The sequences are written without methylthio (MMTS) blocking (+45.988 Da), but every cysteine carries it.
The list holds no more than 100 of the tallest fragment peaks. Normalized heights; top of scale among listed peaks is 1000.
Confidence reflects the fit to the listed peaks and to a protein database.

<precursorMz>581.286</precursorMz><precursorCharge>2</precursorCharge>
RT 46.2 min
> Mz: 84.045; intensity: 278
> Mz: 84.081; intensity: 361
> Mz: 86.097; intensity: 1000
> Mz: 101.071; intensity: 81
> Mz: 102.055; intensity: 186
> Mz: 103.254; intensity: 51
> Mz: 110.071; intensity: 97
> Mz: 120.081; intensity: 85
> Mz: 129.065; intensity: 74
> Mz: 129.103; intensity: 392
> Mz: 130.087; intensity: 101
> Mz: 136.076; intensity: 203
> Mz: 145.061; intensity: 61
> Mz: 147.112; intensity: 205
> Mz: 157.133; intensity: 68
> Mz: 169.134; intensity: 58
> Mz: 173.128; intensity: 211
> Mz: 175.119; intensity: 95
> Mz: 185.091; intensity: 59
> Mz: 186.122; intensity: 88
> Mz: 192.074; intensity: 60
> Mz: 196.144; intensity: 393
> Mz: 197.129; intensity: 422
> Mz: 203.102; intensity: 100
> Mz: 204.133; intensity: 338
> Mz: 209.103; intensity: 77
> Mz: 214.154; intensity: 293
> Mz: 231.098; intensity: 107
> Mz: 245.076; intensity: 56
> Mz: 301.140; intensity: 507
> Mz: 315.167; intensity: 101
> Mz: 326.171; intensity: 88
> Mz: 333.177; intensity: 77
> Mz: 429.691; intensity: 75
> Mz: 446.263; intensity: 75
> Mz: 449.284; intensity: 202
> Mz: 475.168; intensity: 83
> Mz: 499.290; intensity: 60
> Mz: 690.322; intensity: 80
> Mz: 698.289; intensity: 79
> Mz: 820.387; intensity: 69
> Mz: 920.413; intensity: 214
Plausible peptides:
* QITEEDLEGK, very high
Bond coverage: 6 of 9
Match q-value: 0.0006
Protein match: U4/U6.U5 small nuclear ribonucleoprotein 27 kDa protein (SNRNP27, Q8WVK2)
Protein's organism: Homo sapiens
Interpreted peaks:
- 84.045: E-H2O immonium
- 84.081: K-NH3 immonium
- 86.097: L/I immonium
- 101.071: a1
- 102.055: E immonium
- 129.103: y1-H2O
- 130.087: y1-NH3
- 147.112: y1
- 186.122: y2-H2O
- 204.133: y2
- 214.154: a2
- 315.167: y3-H2O
- 326.171: b3-NH3
- 333.177: y3
- 446.263: y4
- 475.168: int. TEED
- 690.322: y6
- 698.289: b6-H2O
- 920.413: y8

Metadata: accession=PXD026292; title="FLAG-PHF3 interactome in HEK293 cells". Source organism: Homo sapiens. Recorded for this sample: strain: HEK293T; material: cells (anti-FLAG immunoprecipitate); time: 48 h after transfection; extract: glycine eluate, trypsin digest. The enzyme used for digestion was trypsin. Instrument: Q Exactive, HCD.